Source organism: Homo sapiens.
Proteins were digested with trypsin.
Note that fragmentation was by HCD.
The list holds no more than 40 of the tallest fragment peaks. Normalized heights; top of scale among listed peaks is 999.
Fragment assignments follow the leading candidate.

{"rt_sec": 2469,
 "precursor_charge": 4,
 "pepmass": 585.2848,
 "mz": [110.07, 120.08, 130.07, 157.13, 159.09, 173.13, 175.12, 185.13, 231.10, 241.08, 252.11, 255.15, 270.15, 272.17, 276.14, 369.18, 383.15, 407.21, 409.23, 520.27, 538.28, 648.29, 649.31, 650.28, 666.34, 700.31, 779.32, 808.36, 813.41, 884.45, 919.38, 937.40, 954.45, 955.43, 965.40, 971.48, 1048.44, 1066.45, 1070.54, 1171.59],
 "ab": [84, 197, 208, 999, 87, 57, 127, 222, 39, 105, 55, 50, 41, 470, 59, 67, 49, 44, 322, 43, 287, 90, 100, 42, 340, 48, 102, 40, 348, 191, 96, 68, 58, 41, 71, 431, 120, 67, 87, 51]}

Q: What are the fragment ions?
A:
175.12,y1
272.17,y2
409.23,y3
538.28,y4
666.34,y5
813.41,y6
407.21,y6²⁺
884.45,y7
971.48,y8
1070.54,y9
1171.59,y10
185.13,b2
255.15,y2-NH3
649.31,y5-NH3
954.45,y8-NH3
157.13,a2
252.11,int(NH)
276.14,int(FQ)
383.15,int(NHM)
110.07,imm(H)
120.08,imm(F)
159.09,imm(W)

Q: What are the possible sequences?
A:
- AIEEGVNHMWTVSAFQQ(+0.98)HPR | very high, 98%

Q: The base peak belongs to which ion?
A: The ion at m/z 157.13 is a2, corresponding to the first 2 residues (AI), charge 1+, minus CO.

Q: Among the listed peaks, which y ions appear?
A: y1, y2, y3, y4, y5, y6, y7, y8, y9 and y10.